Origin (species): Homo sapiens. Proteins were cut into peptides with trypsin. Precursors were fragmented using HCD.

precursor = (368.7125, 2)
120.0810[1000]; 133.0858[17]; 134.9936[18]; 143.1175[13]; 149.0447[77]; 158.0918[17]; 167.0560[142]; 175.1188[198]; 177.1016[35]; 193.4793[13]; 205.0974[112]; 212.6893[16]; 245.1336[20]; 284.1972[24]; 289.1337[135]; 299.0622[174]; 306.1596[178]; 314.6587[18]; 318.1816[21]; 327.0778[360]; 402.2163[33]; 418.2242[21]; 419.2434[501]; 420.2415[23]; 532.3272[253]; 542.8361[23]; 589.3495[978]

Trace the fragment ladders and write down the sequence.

Precursor (2+) at m/z 368.7125: neutral mass 735.410 Da.

Beginning at water plus a proton (19.018), read the y ions from the C-terminus:
y1 175.1188: +156.1010 = R
y2 306.1596: +131.0408 = M
y3 419.2434: +113.0838 = L/I
y4 532.3272: +113.0838 = L/I
y5 589.3495: +57.0223 = G
Step from the last y ion to MH+: 147.07 = F

The b ladder begins at 1.007 (a proton) and is read from the N-terminus:
b2 205.0974: +204.0901 = a mass that would fit F + G
b3 318.1816: +113.0842 = L/I
MH+ less water exceeds the last b ion by 400.23, corresponding to residues left unassigned

Peptide match FGIIMR; calc. mass 735.410 Da. The ladders do not distinguish L from I.

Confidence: high
Assigned peaks: 120.0810 (immonium F); 589.3495 (y5); 419.2434 (y3); 532.3272 (y4); 175.1188 (y1); 306.1596 (y2); 289.1337 (y2-NH3); 205.0974 (b2); 177.1016 (a2); 402.2163 (y3-NH3); 284.1972 (GII internal); 318.1816 (b3); 245.1336 (IM internal); 158.0918 (y1-NH3)